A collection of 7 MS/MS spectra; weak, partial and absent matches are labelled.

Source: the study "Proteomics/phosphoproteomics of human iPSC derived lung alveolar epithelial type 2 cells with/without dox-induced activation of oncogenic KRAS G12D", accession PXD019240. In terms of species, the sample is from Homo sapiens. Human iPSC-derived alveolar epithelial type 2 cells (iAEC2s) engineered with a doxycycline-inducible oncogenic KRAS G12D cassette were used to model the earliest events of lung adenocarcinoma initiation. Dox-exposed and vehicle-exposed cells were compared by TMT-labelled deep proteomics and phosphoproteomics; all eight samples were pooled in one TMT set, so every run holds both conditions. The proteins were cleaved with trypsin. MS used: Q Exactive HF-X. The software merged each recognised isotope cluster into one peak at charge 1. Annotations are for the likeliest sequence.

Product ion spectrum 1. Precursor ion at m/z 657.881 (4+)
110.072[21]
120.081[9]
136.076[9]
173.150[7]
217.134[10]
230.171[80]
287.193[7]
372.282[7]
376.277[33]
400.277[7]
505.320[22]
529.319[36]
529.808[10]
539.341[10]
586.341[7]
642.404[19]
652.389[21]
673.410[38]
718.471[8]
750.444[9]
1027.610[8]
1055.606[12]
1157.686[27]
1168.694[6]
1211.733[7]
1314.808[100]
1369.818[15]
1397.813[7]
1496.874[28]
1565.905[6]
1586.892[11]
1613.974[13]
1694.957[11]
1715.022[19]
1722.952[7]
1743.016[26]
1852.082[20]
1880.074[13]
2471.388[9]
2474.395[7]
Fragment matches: {"376.277": "y1+", "505.320": "y2+", "652.389": "y3+", "718.471": "b2+", "1613.974": "b7+", "1743.016": "b8+", "1880.074": "b9+", "1715.022": "a8+", "1852.082": "a9+", "110.072": "imm H", "120.081": "imm F", "136.076": "imm Y", "230.171": "intact tag"}
Best hit: [+229.1629]-MK[+229.1629]FVYK[+229.1629]EEHPFEK[+229.1629], probability 99%
Cleavages seen: 7 of 12
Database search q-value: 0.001

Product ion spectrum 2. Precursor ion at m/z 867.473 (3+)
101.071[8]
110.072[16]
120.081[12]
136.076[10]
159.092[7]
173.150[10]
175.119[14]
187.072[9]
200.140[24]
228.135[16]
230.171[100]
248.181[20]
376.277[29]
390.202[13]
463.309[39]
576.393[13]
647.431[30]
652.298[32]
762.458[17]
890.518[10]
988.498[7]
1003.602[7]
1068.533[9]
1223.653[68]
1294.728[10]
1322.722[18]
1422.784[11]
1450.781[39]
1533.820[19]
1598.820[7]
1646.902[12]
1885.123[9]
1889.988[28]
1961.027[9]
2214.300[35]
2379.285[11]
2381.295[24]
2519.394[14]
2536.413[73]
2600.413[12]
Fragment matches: {"376.277": "y1+", "463.309": "y2+", "576.393": "y3+", "647.431": "y4+", "762.458": "y5+", "890.518": "y6+", "1003.602": "y7+", "390.202": "b1+", "652.298": "b3+", "1223.653": "b6+", "1322.722": "b7+", "1450.781": "b8+", "1885.123": "y13-CH4SO+", "1533.820": "b9-CH4SO+", "1646.902": "b10-CH4SO+", "1889.988": "b12-CH4SO+", "1961.027": "b13-CH4SO+", "1294.728": "a7+", "1422.784": "a8+", "2600.413": "p+", "101.071": "imm Q", "120.081": "imm F", "230.171": "intact tag"}
Best hit: [+229.1629]-C[+57.0215]FDVK[+229.1629]DVQM[+15.9949]LQDAISK[+229.1629], probability 99%
Cleavages seen: 12 of 15
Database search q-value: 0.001

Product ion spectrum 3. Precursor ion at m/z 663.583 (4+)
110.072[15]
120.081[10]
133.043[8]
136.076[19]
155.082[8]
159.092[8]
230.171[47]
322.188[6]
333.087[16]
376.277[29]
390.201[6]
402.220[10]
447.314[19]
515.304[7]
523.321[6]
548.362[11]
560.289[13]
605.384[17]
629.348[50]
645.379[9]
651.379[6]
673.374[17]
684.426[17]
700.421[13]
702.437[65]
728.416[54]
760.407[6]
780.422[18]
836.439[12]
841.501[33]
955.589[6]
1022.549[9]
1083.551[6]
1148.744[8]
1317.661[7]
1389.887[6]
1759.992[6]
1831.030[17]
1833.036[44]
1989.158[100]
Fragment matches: {"1083.551": "y9+", "1317.661": "y11+", "560.289": "b4+", "673.374": "b5+", "836.439": "b6+", "645.379": "a5+", "110.072": "imm H", "120.081": "imm F", "136.076": "imm Y", "230.171": "intact tag"}
Best hit: [+229.1629]-GSEGLYMVNGPPHFTESTVFPR, probability 60% or other, probability 40%

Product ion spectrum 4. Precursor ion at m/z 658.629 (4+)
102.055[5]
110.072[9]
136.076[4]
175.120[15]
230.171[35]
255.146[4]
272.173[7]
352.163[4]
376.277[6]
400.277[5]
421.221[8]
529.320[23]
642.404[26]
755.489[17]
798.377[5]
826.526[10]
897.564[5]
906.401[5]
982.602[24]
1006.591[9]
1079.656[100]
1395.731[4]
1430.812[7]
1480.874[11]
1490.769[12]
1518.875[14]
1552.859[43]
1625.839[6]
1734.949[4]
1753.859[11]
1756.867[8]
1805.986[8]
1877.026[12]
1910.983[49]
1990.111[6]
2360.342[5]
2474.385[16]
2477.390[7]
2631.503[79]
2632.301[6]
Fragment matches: {"175.120": "y1+", "272.173": "y2+", "982.602": "y7+", "1079.656": "y8+", "1518.875": "y12+", "1734.949": "y14+", "1805.986": "y15+", "1877.026": "y16+", "1990.111": "y17+", "400.277": "b2+", "529.320": "b3+", "642.404": "b4+", "755.489": "b5+", "826.526": "b6+", "897.564": "b7+", "1552.859": "b13+", "2360.342": "b19+", "255.146": "y2-NH3+", "1430.812": "y11-NH3+", "2631.503": "p+", "102.055": "imm E", "230.171": "intact tag"}
Best hit: [+229.1629]-GLELLAASEAPRDPPGQAK[+229.1629]PR, probability 99%
Cleavages seen: 11 of 20
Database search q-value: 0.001

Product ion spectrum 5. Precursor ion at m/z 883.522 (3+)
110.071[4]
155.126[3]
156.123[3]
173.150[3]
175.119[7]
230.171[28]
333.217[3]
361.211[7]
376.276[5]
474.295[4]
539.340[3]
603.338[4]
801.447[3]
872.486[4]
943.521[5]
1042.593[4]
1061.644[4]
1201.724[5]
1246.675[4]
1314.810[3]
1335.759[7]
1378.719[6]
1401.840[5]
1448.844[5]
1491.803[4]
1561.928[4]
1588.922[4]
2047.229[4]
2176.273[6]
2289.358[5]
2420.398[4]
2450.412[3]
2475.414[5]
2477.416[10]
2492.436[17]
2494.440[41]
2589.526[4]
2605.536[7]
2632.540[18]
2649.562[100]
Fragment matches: {"175.119": "y1+", "1201.724": "y8+", "1314.810": "y9+", "1401.840": "y10+", "361.211": "b1+", "474.295": "b2+", "603.338": "b3+", "1061.644": "b5+", "333.217": "a1+", "230.171": "intact tag"}
Best hit: [+229.1629]-MLETK[+229.1629]WSLLQQQK[+229.1629]TAR, probability 90%
Cleavages seen: 8 of 15
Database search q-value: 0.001

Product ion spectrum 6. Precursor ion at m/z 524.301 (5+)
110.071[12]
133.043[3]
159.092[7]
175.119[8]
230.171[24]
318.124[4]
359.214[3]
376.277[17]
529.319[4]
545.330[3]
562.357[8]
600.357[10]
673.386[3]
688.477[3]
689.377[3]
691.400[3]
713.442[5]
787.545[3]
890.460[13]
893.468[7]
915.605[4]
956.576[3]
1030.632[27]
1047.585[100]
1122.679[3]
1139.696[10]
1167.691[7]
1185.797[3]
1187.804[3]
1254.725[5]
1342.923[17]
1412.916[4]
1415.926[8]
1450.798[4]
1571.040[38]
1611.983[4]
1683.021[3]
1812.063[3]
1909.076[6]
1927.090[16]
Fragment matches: {"376.277": "y1+", "562.357": "y2+", "691.400": "y3+", "1450.798": "y8+", "688.477": "b2+", "787.545": "b3+", "915.605": "b4+", "1030.632": "b5+", "1167.691": "b6+", "1254.725": "b7+", "1611.983": "b8+", "1683.021": "b9+", "1812.063": "b10+", "1927.090": "b11+", "545.330": "y2-NH3+", "673.386": "y3-H2O+", "1909.076": "b11-H2O+", "1139.696": "a6+", "110.071": "imm H", "159.092": "imm W", "230.171": "intact tag"}
Best hit: [+229.1629]-TK[+229.1629]VQDHSK[+229.1629]AEDEWK[+229.1629], probability 99%
Cleavages seen: 12 of 13
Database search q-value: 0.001

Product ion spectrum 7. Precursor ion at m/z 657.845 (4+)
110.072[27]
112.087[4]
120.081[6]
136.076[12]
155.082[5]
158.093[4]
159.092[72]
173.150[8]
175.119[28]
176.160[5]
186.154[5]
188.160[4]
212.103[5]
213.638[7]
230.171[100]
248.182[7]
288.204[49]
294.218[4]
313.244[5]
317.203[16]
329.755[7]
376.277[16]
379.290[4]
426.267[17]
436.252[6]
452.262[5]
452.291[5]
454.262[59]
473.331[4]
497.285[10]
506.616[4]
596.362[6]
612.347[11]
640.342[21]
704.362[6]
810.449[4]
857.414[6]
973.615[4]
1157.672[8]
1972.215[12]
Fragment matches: {"175.119": "y1+", "288.204": "y2+", "857.414": "y8+", "317.203": "b1+", "454.262": "b2+", "640.342": "b3+", "810.449": "b5+", "158.093": "y1-NH3+", "436.252": "b2-H2O+", "426.267": "a2+", "612.347": "a3+", "155.082": "internal-GP", "212.103": "internal-PN", "110.072": "imm H", "112.087": "imm R-NH3", "136.076": "imm Y", "159.092": "imm W", "230.171": "intact tag"}
Best hit: [+229.1629]-SHWLGPNYTK[+229.1629]EGPEGNDIR, probability 90%
Cleavages seen: 7 of 18
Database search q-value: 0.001